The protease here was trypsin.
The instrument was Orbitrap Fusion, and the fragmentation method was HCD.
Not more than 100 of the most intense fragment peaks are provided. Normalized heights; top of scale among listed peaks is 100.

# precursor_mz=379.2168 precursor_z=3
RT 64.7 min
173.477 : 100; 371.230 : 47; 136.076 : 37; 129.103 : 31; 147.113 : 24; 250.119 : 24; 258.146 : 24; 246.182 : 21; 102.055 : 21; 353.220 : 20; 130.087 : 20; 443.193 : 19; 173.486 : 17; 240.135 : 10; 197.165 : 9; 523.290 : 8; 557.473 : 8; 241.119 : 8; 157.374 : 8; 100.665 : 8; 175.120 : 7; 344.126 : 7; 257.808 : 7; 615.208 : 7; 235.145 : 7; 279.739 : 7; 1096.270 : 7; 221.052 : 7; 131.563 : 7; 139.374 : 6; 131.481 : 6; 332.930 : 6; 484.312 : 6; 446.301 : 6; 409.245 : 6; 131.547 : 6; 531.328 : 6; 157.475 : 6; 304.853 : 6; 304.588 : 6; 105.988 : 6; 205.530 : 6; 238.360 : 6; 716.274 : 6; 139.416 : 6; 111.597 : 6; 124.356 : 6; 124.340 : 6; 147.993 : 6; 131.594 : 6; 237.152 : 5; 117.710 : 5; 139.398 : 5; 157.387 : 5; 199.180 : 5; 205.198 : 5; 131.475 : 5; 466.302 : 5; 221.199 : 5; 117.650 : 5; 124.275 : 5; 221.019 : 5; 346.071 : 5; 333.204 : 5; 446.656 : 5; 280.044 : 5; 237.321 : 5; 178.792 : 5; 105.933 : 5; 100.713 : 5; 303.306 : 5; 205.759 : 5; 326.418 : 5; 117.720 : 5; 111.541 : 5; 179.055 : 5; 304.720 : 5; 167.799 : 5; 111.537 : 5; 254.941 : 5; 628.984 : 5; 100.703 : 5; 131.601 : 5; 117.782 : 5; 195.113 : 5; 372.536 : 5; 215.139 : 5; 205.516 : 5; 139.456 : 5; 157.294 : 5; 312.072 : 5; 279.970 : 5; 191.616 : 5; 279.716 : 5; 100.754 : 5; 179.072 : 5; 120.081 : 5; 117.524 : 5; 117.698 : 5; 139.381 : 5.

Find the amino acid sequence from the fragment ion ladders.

Neutral precursor mass: 1134.629 Da, from m/z 379.2168 at charge 3+.

Reading the y ions from the C-terminus, with water plus a proton (19.018) as the start:
y1 147.113: +128.095 = K
y2 246.182: +99.069 = V
y3 409.245: +163.063 = Y
y4 523.290: +114.045 = N
Last y ion to whole peptide (MH+): 612.35 = a stretch of undetermined residues

Here is the b series, read from the N-terminus and starting from a proton (1.007):
b2 258.146: +257.139 = maybe E + K, or R + T; order not shown
b3 371.230: +113.084 = L/I
b4 484.312: +113.082 = L/I

From b 484.312, y 523.290 and the neutral mass: 129.04 = E

The steps fix {257.139}LLENYVK, where a mass stands for residues that they leave open. I and L are not distinguished.

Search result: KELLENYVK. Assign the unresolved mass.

Gap 257.139 -> KE (257.138)
The peptide's calculated mass is 1134.628 Da.

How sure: near certain, 99%
Peak identities: 102.06 is E immonium, 129.10 is y1-18, 130.09 is y1-17, 136.08 is Y immonium, 147.11 is y1, 240.14 is b2-18, 241.12 is b2-17, 246.18 is y2, 258.15 is b2, 353.22 is b3-18, 371.23 is b3, 409.25 is y3, 466.30 is b4-18, 484.31 is b4, 523.29 is y4